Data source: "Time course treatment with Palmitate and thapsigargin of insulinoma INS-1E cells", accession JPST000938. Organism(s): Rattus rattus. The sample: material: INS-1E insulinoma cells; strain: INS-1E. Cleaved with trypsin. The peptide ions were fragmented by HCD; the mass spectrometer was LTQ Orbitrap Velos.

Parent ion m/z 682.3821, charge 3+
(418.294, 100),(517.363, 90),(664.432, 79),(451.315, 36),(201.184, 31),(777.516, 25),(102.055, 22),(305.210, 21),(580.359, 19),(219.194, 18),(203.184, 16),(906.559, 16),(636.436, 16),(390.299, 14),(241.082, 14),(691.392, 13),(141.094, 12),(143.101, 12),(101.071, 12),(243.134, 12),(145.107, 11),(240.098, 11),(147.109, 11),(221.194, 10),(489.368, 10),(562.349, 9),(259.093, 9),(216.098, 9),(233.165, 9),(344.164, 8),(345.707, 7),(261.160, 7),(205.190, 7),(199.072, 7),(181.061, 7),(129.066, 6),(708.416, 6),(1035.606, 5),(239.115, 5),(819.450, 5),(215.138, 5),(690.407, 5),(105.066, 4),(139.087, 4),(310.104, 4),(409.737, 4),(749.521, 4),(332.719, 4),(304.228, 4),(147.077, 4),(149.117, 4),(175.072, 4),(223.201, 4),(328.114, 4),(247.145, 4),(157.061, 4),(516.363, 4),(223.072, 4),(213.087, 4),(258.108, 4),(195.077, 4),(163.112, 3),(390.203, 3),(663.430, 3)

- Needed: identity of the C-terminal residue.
  Lysine (K)

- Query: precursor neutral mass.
  2044.124 Da, i.e. (m/z − 1.00728) × 3.

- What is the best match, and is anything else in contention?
  1. [iTRAQ8plex]-IVFLEESSQQEK[iTRAQ8plex] [very high]

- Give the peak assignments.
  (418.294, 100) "b1",(517.363, 90) "b2",(664.432, 79) "b3",(451.315, 36) "y1",(201.184, 31) "?",(777.516, 25) "b4",(102.055, 22) "immonium E",(305.210, 21) "tag ion",(580.359, 19) "y2",(219.194, 18) "?",(203.184, 16) "?",(906.559, 16) "b5",(636.436, 16) "a3",(390.299, 14) "a1",(241.082, 14) "internal EE-H2O",(691.392, 13) "y3-NH3",(141.094, 12) "?",(143.101, 12) "?",(101.071, 12) "immonium Q",(243.134, 12) "internal LE",(145.107, 11) "?",(240.098, 11) "internal QE-H2O",(147.109, 11) "?",(221.194, 10) "?",(489.368, 10) "a2",(562.349, 9) "y2-H2O",(259.093, 9) "internal EE",(216.098, 9) "internal SQ",(233.165, 9) "internal FL-CO",(344.164, 8) "?",(345.707, 7) "y3-H2O²⁺",(261.160, 7) "internal FL",(205.190, 7) "?",(199.072, 7) "?",(181.061, 7) "?",(129.066, 6) "?",(708.416, 6) "y3",(1035.606, 5) "b6",(239.115, 5) "?",(819.450, 5) "y4-NH3",(215.138, 5) "internal LE-CO",(690.407, 5) "y3-H2O",(105.066, 4) "?",(139.087, 4) "?",(310.104, 4) "?",(409.737, 4) "y4-H2O²⁺",(749.521, 4) "a4",(332.719, 4) "?",(304.228, 4) "?",(147.077, 4) "internal SS-CO",(149.117, 4) "?",(175.072, 4) "internal SS",(223.201, 4) "?",(328.114, 4) "?",(247.145, 4) "internal VF",(157.061, 4) "internal SS-H2O",(516.363, 4) "?",(223.072, 4) "?",(213.087, 4) "?",(258.108, 4) "internal QE",(195.077, 4) "?",(163.112, 3) "?",(390.203, 3) "internal FLE",(663.430, 3) "?"